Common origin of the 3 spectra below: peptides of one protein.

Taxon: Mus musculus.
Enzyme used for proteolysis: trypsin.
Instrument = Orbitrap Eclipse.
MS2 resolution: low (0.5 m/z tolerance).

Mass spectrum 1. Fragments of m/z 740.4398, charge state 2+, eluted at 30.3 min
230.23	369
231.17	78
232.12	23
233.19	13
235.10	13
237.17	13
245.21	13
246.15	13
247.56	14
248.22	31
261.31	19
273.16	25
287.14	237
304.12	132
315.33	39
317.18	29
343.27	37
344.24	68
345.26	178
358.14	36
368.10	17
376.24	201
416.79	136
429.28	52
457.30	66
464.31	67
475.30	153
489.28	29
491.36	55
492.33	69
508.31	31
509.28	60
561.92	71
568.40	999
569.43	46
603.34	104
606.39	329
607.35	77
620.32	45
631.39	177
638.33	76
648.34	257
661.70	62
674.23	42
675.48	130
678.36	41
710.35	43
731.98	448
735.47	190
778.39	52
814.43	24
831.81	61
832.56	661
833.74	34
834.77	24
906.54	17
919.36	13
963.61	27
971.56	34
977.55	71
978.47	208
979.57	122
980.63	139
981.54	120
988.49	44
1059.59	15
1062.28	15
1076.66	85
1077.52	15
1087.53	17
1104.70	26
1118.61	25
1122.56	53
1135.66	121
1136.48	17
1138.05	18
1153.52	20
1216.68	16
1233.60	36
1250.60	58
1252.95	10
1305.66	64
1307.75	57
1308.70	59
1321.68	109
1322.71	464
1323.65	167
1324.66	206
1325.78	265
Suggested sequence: [TMT6plex]-DFRPPYVK[TMT6plex]
Match probability: 99%
Identified fragments: {"376.24": "y1", "475.30": "y2", "638.33": "y3", "735.47": "y4", "832.56": "y5", "416.79": "y5++", "1135.66": "y7", "568.40": "y7++", "345.26": "b1", "492.33": "b2", "648.34": "b3", "1104.70": "b7", "457.30": "y2-H2O", "971.56": "y6-NH3", "1118.61": "y7-NH3", "631.39": "b3-NH3", "988.49": "b6-NH3", "1087.53": "b7-NH3", "317.18": "a1", "464.31": "a2", "977.55": "a6", "833.74": "y5 13C", "1136.48": "y7 13C"}

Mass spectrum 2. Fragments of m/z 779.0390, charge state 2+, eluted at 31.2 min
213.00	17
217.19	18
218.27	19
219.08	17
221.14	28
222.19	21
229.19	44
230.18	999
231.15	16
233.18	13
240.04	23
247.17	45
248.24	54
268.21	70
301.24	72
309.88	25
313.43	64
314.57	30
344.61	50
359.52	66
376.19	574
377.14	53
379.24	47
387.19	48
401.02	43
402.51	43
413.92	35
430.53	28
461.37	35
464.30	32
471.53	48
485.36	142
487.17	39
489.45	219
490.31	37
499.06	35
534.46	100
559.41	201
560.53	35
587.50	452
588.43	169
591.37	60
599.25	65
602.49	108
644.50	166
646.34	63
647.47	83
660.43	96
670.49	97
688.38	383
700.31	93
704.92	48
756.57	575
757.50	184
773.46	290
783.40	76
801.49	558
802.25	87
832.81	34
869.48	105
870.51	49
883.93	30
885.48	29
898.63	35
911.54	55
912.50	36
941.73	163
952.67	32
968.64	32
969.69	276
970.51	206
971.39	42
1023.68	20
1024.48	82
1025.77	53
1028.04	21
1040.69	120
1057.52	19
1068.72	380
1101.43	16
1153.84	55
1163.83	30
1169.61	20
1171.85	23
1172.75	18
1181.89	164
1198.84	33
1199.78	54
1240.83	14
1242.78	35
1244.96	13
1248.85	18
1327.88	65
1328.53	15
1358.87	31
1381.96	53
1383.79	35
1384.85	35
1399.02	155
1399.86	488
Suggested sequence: [TMT6plex]-K[TMT6plex]TLPAVLK[TMT6plex]
Match probability: 99%
Identified fragments: {"376.19": "y1", "489.45": "y2", "756.57": "y5", "869.48": "y6", "587.50": "b1", "688.38": "b2", "801.49": "b3", "898.63": "b4", "969.69": "b5", "485.36": "b5++", "1068.72": "b6", "1181.89": "b7", "670.49": "b2-H2O", "783.40": "b3-H2O", "1163.83": "b7-H2O", "559.41": "a1", "660.43": "a2", "773.46": "a3", "941.73": "a5", "1040.69": "a6", "1153.84": "a7", "377.14": "y1 13C", "490.31": "y2 13C", "757.50": "y5 13C", "870.51": "y6 13C"}

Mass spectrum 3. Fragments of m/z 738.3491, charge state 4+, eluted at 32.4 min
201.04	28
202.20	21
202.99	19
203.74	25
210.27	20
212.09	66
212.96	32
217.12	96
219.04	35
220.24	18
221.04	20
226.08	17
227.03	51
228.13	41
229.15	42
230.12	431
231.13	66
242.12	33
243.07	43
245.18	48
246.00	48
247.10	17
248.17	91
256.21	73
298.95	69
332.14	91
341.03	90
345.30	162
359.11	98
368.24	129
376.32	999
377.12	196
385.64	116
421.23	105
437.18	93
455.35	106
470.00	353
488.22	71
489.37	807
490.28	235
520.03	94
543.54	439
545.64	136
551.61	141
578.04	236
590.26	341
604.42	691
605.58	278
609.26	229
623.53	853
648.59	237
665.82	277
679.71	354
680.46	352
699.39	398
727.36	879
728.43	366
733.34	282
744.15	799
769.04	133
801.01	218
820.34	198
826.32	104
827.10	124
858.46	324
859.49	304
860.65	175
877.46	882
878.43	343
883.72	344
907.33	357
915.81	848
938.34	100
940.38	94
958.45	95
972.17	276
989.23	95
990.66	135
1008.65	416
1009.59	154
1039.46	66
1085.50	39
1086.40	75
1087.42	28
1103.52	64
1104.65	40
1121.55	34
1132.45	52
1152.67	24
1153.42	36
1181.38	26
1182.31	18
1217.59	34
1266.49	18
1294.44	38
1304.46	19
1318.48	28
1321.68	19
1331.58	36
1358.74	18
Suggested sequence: [TMT6plex]-DGTSHPNM[Oxidation]C[Carbamidomethyl]LQNDNLMGSEDLK[TMT6plex]
Match probability: 99%
Identified fragments: {"376.32": "y1", "489.37": "y2", "245.18": "y2++", "604.42": "y3", "820.34": "y5", "877.46": "y6", "1008.65": "y7", "1121.55": "y8", "345.30": "b1", "590.26": "b4", "727.36": "b5", "938.34": "b7", "470.00": "b7++", "1085.50": "b8", "543.54": "b8++", "623.53": "b9++", "679.71": "b10++", "744.15": "b11++", "801.01": "b12++", "858.46": "b13++", "915.81": "b14++", "972.17": "b15++", "699.39": "a5", "733.34": "y4 or y11++", "377.12": "y1 13C", "490.28": "y2 13C", "605.58": "y3 13C", "728.43": "b5 13C", "878.43": "y6 13C", "1009.59": "y7 13C"}

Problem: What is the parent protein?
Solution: Pyrethroid hydrolase Ces2e (Ces2e, Q8BK48).

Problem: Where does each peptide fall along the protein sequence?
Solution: DGTSHPNMCLQNDNLMGSEDLK (87-108), KTLPAVLK (366-373), DFRPPYVK (447-454).

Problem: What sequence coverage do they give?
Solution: The protein has 559 residues and they cover 38 of them (7%).